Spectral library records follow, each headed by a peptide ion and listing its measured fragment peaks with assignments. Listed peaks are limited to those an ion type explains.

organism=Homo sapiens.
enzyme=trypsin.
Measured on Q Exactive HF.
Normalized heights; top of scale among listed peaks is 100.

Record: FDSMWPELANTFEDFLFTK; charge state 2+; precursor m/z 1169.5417
147.112/9 y1,
159.091/69 immonium W,
199.107/8 internal PE-CO,
227.102/27 internal PE,
243.134/8 internal EL,
263.102/34 b2,
332.123/45 b3-H2O,
340.188/14 internal PEL,
350.133/78 b3,
395.228/12 y3,
411.224/10 internal PELA,
508.311/8 y4,
655.375/14 y5,
667.249/10 b5,
770.395/8 y6,
899.443/9 y7,
1046.519/11 y8,
1261.589/29 y10,
1332.636/15 y11,
1653.826/9 y14-H2O,
1654.785/9 y14-NH3,
1671.819/100 y14
Est. probability: 0.99

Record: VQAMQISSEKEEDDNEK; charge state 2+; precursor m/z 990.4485
203.083/9 internal AM,
211.107/14 b2-NH3,
228.134/66 b2,
260.108/9 internal MQ,
299.171/100 b3,
331.144/37 internal QAM,
390.198/12 y3,
430.209/11 b4,
878.323/10 y7,
1006.422/13 y8,
1222.488/9 y10,
1309.546/81 y11,
1422.625/33 y12,
1752.763/15 y15
Est. probability: 0.99

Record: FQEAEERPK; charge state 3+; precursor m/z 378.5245
147.113/56 y1,
173.092/43 internal EA-CO,
183.076/20 internal EA-H2O,
201.086/46 internal EA,
226.155/16 y2-H2O,
244.164/51 y2,
259.109/17 b2-NH3,
276.136/16 b2,
286.151/16 internal ER,
400.266/58 y3,
420.714/16 y7-H2O^2+,
486.226/15 internal AEER,
511.295/12 y4-H2O,
529.310/100 y4,
640.337/14 y5-H2O,
658.352/87 y5,
729.384/93 y6
Est. probability: 0.99

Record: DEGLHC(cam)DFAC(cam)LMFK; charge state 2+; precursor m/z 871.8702
147.113/100 y1,
276.169/24 y2-H2O,
294.180/97 y2,
302.097/58 b3,
425.219/32 y3,
552.238/53 b5,
664.778/25 y10^2+,
974.352/28 b8,
1045.404/67 b9,
1191.493/95 y9,
1205.427/54 b10,
1318.504/26 b11,
1328.548/53 y10
Est. probability: 0.99

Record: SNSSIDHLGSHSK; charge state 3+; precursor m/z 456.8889
147.113/81 y1,
185.055/45 b2-NH3,
202.081/100 b2,
216.135/27 y2-H2O,
234.144/100 y2,
497.244/21 y5-H2O,
515.255/96 y5,
584.282/20 y11^2+,
628.339/73 y6,
880.422/37 y8
Est. probability: 0.99